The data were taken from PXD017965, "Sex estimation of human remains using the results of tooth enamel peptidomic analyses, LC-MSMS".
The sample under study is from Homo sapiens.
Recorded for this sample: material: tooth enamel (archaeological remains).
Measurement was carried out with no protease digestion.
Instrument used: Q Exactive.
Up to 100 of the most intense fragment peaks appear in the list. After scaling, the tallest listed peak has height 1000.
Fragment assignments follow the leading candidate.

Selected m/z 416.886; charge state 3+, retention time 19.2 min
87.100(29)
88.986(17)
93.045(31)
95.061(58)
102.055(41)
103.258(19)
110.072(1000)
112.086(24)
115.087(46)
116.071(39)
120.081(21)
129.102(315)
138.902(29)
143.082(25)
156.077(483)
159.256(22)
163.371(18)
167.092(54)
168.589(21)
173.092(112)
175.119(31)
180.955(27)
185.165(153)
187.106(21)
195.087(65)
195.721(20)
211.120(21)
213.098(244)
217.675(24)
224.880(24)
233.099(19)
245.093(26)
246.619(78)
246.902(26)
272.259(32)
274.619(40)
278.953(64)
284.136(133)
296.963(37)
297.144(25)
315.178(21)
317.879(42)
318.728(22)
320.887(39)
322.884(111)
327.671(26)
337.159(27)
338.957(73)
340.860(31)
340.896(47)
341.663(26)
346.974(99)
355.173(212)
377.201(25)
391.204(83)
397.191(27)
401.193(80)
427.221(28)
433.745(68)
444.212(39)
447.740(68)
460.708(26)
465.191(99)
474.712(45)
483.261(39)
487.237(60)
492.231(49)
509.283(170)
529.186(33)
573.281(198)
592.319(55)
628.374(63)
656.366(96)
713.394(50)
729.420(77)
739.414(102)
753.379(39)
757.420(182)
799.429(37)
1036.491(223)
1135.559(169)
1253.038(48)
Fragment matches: 110.07 immonium H; 156.08 y1; 213.10 y2; 1036.49 y10; 355.17 y4; 757.42 b7; 1135.56 y11; 185.17 a2; 284.14 y3; 739.41 b7-18; 656.37 b6; 246.62 y5^2+; 729.42 a7; 447.74 b8^2+; 195.09 y2-18; 628.37 a6; 492.23 y5; 115.09 internal AA-28; 102.06 immonium E; 483.26 b9^2+; 337.16 y4-18; 297.14 y6^2+; 143.08 internal AA; 112.09 immonium R-17; 315.18 internal ARS
Best match: LVARSETHAAGH [0.99]
Formula: C52H85N19O17
Matched intensity: 56%
Bonds covered: 8 of 11
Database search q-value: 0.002
From protein: Secretogranin-1 (CHGB, P05060)
Residues: 213-224
Organism: Homo sapiens